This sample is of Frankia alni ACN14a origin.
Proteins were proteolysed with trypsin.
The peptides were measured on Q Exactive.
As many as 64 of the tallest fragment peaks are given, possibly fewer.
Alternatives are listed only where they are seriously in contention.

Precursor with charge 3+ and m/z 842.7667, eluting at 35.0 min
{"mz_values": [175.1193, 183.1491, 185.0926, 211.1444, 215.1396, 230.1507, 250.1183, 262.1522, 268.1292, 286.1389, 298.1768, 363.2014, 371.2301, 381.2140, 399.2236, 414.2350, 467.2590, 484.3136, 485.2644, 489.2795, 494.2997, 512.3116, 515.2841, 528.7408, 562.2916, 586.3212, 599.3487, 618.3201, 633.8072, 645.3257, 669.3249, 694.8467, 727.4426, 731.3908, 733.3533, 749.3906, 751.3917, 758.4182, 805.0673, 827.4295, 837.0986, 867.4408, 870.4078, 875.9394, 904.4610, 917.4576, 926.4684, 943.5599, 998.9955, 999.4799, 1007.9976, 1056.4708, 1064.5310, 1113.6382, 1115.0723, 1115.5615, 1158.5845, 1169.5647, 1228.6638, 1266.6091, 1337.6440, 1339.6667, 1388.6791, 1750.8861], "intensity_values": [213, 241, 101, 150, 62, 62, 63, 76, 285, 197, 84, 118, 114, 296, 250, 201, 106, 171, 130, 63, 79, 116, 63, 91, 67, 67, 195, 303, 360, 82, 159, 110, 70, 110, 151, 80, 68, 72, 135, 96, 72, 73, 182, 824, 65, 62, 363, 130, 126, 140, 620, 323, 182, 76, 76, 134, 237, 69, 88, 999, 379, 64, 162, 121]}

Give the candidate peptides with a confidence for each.
LPSTIYTPSTKAPIGEHDENISR
Confidence: high
Next best: none in contention

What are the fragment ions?
- 1266.6091: y11
- 875.9394: y16++
- 1007.9976: y18++
- 1337.6440: y12
- 926.4684: y17++
- 633.8072: y11++
- 1056.4708: y9
- 618.3201: y5
- 381.2140: b4-H2O
- 268.1292: internal PST-H2O
- 399.2236: b4
- 183.1491: a2
- 1158.5845: y21++
- 175.1193: y1
- 414.2350: internal PSTK
- 286.1389: internal PST
- 870.4078: y7
- 1064.5310: y19++
- 484.3136: a5
- 669.3249: y12++
- 733.3533: y6
- 211.1444: b2
- 999.4799: y18-NH3++
- 998.9955: y18-H2O++
- 1750.8861: y16
- 512.3116: b5
- 371.2301: a4
- 185.0926: internal PS
- 827.4295: y15++
- 528.7408: y9++
- 298.1768: b3
- 494.2997: b5-H2O
- 1115.0723: y20++
- 262.1522: y2
- 867.4408: y16-NH3++
- 837.0986: parent-NH3+++
- 758.4182: b7-H2O
- 1169.5647: y10
- 562.2916: internal PSTIY
- 586.3212: b11-H2O++
- 489.2795: y4
- 917.4576: y17-H2O++
- 230.1507: internal TK
- 215.1396: internal TI

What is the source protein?
Phosphoribosylaminoimidazole-succinocarboxamide synthase (purC, Q0RB96), residues 146 to 168.

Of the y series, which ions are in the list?
y1, y2, y4, y5, y6, y7, y9, y10, y11, y12, y15, y16, y17, y18, y19, y20 and y21.

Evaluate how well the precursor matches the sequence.
Computed m/z 842.7660, giving +0.8 ppm error.

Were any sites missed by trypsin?
Count: 1. Location: after K11.